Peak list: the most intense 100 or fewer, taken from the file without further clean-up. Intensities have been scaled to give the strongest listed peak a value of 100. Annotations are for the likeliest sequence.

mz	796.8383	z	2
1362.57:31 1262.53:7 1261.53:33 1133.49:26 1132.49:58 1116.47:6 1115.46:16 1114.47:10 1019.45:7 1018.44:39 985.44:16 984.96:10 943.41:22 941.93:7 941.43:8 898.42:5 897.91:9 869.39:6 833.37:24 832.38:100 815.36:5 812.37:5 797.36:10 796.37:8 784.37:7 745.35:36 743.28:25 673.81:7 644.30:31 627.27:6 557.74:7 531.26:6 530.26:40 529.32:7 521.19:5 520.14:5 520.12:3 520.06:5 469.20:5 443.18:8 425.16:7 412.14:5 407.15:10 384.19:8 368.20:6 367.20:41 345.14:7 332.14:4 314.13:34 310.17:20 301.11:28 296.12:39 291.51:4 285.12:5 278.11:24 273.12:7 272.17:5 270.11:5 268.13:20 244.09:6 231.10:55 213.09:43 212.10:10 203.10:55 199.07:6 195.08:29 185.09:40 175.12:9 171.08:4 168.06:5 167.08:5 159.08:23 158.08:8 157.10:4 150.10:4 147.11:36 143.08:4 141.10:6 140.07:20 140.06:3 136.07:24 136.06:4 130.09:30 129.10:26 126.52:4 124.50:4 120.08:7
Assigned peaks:
832.38	y7
1132.49	y9
231.10	b2
203.10	a2
213.09	b2-H2O
367.20	y3
530.26	y4
1018.44	y8
147.11	y1
745.35	y6
314.13	b3-H2O
1261.53	y10
644.30	y5
1362.57	y11
130.09	y1-NH3
301.11	int(NE(+57.02))
129.10	y1-H2O
1133.49	y9 M+1
743.28	b6-H2O
278.11	int(NY)
136.07	Imm-Y
310.17	y2
1115.46	y9-NH3
1114.47	y9-H2O
443.18	b4-H2O
1262.53	y10 M+1
345.14	int(TEN)
273.12	int(NE(+57.02)-CO)
557.74	y9-H2O²⁺
1019.45	y8 M+1
244.09	int(EN)
627.27	y5-NH3
1116.47	y9-NH3 M+1
531.26	y4 M+1
368.20	y3 M+1
815.36	y7-NH3
332.14	b3
Best match: ETTENE(+57.02)STNYGYK
Assignment confidence: 0.90
Mods: carbamidomethylation on E6
Chemical formula: C66H97N17O29
Precursor error: -1.1 ppm
Explained intensity: 66%
Bonds covered: 11 of 12
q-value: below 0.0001
Source protein: Photosystem II protein D1 (psbA, A0T0G9)
Residues: 226-238
Organism: Phaeodactylum tricornutum
Observed mass: 1591.662 Da

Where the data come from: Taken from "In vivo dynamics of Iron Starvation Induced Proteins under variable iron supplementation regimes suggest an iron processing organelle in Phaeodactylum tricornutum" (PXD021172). Species: Phaeodactylum tricornutum. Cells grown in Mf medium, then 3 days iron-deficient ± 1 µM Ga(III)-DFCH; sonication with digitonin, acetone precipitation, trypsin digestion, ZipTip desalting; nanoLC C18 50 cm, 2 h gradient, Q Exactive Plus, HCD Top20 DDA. The sample: material: cells. Enzyme used for proteolysis: trypsin. The measurements were made on Q Exactive Plus.